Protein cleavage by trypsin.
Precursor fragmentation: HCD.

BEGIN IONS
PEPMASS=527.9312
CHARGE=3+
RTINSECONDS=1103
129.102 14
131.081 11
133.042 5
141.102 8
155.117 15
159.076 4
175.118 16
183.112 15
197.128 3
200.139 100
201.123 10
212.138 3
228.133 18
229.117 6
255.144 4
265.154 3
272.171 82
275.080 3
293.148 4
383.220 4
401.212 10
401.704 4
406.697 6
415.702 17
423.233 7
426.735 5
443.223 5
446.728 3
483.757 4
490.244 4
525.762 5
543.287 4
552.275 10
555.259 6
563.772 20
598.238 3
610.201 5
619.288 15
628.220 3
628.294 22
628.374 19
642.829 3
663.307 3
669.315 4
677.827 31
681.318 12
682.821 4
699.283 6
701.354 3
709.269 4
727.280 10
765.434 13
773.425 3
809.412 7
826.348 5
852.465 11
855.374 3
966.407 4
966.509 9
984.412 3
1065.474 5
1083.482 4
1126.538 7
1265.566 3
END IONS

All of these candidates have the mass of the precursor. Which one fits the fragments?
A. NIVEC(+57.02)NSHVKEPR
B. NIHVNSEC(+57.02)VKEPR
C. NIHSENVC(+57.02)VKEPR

A, namely NIVEC(+57.02)NSHVKEPR. Match counts for b and y ions: 16 for A, 7 for B and 7 for C.

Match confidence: firm, 99%
Labelled peaks: 175.118 -> y1, 272.171 -> y2, 401.212 -> y3, 265.154 -> y4²⁺, 628.374 -> y5, 765.434 -> y6, 383.220 -> y6²⁺, 852.465 -> y7, 426.735 -> y7²⁺, 966.509 -> y8, 483.757 -> y8²⁺, 1126.538 -> y9, 563.772 -> y9²⁺, 628.294 -> y10²⁺, 677.827 -> y11²⁺, 228.133 -> b2, 255.144 -> y2-NH3, 555.259 -> y9-NH3²⁺, 619.288 -> y10-H2O²⁺, 669.315 -> y11-NH3²⁺, 200.139 -> a2, 201.123 -> int. VE-CO, 229.117 -> int. VE, 275.080 -> int. C(+57.02)N, 133.042 -> Imm-C(cam)